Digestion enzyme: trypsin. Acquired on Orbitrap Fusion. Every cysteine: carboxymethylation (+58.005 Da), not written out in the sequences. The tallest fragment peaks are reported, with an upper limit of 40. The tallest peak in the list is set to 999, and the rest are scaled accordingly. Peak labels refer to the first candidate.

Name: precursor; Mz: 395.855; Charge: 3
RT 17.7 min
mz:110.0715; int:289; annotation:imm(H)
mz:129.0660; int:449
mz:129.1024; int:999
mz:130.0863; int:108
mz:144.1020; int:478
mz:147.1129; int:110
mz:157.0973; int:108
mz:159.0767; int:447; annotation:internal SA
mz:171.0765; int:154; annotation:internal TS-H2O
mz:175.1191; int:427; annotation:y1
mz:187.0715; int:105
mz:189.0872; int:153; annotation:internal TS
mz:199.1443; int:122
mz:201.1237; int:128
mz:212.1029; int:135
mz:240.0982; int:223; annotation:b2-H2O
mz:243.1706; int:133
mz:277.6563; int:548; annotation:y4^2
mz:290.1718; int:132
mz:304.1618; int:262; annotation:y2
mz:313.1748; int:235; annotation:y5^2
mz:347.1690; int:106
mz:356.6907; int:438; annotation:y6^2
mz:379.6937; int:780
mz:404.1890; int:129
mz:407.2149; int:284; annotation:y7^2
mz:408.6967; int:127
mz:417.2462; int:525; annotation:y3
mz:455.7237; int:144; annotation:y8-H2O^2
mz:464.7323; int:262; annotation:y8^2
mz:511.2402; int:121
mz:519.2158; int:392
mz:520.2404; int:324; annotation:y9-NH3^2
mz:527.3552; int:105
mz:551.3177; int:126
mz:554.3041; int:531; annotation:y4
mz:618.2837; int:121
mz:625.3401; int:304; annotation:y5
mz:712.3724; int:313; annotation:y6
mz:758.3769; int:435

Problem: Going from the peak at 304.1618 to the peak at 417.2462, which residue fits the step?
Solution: The gap amounts to 113.0844; the matching residue is leucine or isoleucine (L/I) at residue mass 113.0841.

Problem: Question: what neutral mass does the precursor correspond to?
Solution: 1184.543 Da, found by subtracting 1.00728 from the m/z and multiplying the difference by 3.

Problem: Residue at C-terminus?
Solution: It is arginine (R).

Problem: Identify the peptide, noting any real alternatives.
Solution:
1. EQDTSAHLER - high, 99%